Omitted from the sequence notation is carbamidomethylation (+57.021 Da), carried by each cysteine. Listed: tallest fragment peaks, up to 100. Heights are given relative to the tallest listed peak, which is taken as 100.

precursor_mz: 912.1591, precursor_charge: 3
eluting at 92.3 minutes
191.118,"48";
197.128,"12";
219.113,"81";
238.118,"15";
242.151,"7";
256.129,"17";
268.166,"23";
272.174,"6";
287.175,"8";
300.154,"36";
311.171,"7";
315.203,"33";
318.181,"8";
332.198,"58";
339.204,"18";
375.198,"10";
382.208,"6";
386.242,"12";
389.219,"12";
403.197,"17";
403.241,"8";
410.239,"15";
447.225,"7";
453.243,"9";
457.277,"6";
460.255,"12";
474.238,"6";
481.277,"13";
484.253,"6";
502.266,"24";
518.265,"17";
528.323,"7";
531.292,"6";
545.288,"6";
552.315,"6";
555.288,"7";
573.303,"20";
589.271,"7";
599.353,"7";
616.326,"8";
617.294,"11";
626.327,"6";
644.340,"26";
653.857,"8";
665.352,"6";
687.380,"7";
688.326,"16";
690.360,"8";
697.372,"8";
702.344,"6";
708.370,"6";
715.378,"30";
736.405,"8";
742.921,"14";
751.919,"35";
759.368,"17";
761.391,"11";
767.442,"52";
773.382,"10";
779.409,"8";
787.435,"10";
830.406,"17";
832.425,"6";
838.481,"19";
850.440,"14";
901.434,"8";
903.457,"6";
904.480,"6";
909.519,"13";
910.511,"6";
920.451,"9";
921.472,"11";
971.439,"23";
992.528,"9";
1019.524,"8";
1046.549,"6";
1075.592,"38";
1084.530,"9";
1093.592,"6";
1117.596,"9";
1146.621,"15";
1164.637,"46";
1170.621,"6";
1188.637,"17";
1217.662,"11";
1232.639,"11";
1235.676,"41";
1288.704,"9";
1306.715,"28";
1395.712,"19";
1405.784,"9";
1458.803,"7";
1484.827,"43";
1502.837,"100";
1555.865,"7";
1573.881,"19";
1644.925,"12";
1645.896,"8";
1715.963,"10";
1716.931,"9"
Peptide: AFLADPSAFVAAAPVAAAT[-18.0106]TAAPAAAAAPAK
ID confidence: 0.45
Next best: AFLADPSAFVAAAPVAAATT[-18.0106]AAPAAAAAPAK - 0.45
Same sequence; the site is what is uncertain.
Species: Homo sapiens
Peaks accounted for (first sequence):
- y3, 315.203
- y4, 386.242
- y5, 457.277
- y6, 528.323
- y7, 599.353
- y9, 767.442
- y10, 838.481
- y11, 909.519
- y13, 1093.592
- y14, 1164.637
- y15, 1235.676
- y16, 1306.715
- y16^2, 653.857
- y17, 1405.784
- y18, 1502.837
- y18^2, 751.919
- y19, 1573.881
- y19^2, 787.435
- y20, 1644.925
- y21, 1715.963
- b2, 219.113
- b3, 332.198
- b4, 403.241
- b5, 518.265
- b7, 702.344
- b8, 773.382
- b9, 920.451
- b10, 1019.524
- b13, 1232.639
- y13-H2O, 1075.592
- y14-H2O, 1146.621
- y15-H2O, 1217.662
- y16-H2O, 1288.704
- y18-H2O, 1484.827
- y18-H2O^2, 742.921
- y19-H2O, 1555.865
- a2, 191.118
- internal PV, 197.128
- internal PSA-H2O, 238.118
- internal VAA, 242.151
- internal PSA, 256.129
- internal APV, 268.166
- internal LAD, 300.154
- internal AAAP, 311.171
- internal AFV, 318.181
- internal AAPV, 339.204
- internal PAAAA, 382.208
- internal AFVA, 389.219
- internal PSAF, 403.197
- internal PVAAA, 410.239
- internal FLAD, 447.225
- internal PSAFV, 502.266
- internal PSAFVA, 573.303

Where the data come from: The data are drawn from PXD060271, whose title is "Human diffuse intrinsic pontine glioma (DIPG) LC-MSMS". Source organism: Homo sapiens. Enzymatic digestion was performed using trypsin. Instrument: Q Exactive HF (fragmentation by HCD).